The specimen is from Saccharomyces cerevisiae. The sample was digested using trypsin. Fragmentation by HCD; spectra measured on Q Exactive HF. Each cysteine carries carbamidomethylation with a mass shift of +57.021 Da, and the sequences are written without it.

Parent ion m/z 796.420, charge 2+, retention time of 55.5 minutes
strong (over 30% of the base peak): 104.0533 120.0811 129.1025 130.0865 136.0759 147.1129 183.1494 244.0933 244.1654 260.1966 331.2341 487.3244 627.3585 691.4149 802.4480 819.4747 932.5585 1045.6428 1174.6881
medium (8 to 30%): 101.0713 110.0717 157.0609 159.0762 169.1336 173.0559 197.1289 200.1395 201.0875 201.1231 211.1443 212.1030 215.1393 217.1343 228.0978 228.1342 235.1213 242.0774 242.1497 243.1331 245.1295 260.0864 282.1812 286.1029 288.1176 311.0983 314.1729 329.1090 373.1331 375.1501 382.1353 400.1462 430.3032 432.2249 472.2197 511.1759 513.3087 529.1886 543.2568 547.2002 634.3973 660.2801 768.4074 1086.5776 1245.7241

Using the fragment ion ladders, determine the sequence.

The precursor at m/z 796.420 with charge 2+ has a neutral mass of 1590.825 Da.

The y ions, taken from the C-terminus, build up from water plus a proton (19.018):
y1 147.1129: +128.0951 = K
y2 260.1966: +113.0837 = L/I
y3 331.2341: +71.0375 = A
y4 430.3032: +99.0691 = V
y5 487.3244: +57.0212 = G
y6 634.3973: +147.0729 = F
y7 691.4149: +57.0176 = G
y8 819.4747: +128.0598 = Q
y9 932.5585: +113.0838 = L/I
y10 1045.6428: +113.0843 = L/I
y11 1174.6881: +129.0453 = E
y12 1245.7241: +71.0360 = A
From the final y ion to the full peptide (MH+): 346.11 = a gap consistent with C(+57.02) + W

b ions read from the N-terminal end; the starting point is a proton (1.007):
b2 173.0559: +172.0486 = a gap consistent with D + G
b3 260.0864: +87.0305 = S
b 547.2002: +287.1138 = a gap consistent with T + W
b 660.2801: +113.0799 = L/I

b 260.0864 plus y 1245.7241 differs from the neutral mass plus two protons by 87.03 = S

Sequence with mass gaps: <gap 172.0486>SSAELLQGFGVALK. L stands for leucine or isoleucine, which have the same mass.

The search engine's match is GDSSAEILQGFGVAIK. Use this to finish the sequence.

Gap 172.0486 -> GD (172.048)
Peptide mass: 1590.825 Da (calculated).

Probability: 99%
Identified fragments: immonium Q (101.0713); immonium F (120.0811); y1-H2O (129.1025); y1-NH3 (130.0865); y1 (147.1129); internal SA (159.0762); b2 (173.0559); internal AE (201.0875); internal EI-CO (215.1393); internal GVA (228.1342); b3-H2O (242.0774); internal LQ (242.1497); internal EI (243.1331); b3 (260.0864); y2 (260.1966); internal SAE (288.1176); internal AEI (314.1729); b4-H2O (329.1090); y3 (331.2341); internal SSAE (375.1501); b5-H2O (400.1462); y4 (430.3032); y5 (487.3244); b6-H2O (529.1886); b6 (547.2002); y6 (634.3973); b7 (660.2801); y7 (691.4149); y8-NH3 (802.4480); y8 (819.4747); y9 (932.5585); y10 (1045.6428); y11 (1174.6881); y12 (1245.7241)